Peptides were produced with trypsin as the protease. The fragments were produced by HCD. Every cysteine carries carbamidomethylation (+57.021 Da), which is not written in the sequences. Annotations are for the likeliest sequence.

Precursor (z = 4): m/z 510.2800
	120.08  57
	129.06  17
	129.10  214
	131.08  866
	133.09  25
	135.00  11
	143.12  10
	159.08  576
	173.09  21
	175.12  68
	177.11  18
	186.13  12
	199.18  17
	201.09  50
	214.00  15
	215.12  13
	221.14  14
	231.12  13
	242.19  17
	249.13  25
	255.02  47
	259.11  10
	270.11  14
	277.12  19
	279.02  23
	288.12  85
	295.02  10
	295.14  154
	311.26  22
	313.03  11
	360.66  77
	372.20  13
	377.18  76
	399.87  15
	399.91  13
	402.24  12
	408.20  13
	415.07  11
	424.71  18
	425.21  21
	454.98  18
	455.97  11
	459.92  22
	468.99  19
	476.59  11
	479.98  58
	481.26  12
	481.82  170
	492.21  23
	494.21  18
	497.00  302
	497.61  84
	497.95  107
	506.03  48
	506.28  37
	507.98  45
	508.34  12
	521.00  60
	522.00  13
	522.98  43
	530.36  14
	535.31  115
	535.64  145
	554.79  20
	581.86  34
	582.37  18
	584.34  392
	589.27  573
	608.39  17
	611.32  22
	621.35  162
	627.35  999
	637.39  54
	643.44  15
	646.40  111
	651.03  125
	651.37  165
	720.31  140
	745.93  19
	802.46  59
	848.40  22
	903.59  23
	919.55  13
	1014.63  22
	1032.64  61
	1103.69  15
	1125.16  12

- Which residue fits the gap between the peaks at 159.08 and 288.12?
  The gap equals 129.04 and corresponds to glutamate (E), which has a residue mass of 129.04.

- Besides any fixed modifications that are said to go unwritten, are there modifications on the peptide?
  Modifications to report: none.

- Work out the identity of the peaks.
  175.12 y1 +R, 377.18 y3 +SD, 492.21 y4 +D, 589.27 y5 +P, 295.14 y5 2+, 720.31 y6 +M, 360.66 y6 2+, 848.40 y7 +K, 424.71 y7 2+, 554.79 y9 2+ +FL, 611.32 y10 2+ +I, 459.92 y11 3+ +R, 745.93 y12 2+ +L, 497.61 y12 3+, 802.46 y13 2+ +L, 535.31 y13 3+, 584.34 y14 3+ +F, 627.35 y15 3+ +E, 651.03 y16 3+ +A, 159.08 b2 +SA, 288.12 b3 +E, 270.11 b3-H2O, 131.08 a2, 506.03 precursor-NH3 4+, 173.09 int(AE-CO), 201.09 int(AE), 242.19 int(LK), 249.13 int(EF-CO), 277.12 int(EF), 120.08 immonium F, 497.95 y12 3+ iso1, 506.28 precursor-NH3 4+ iso1, 535.64 y13 3+ iso1, 651.37 y16 3+ iso1

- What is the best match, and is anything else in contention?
  SAEFLLRIFLKMPDSDR
Assignment confidence: 0.99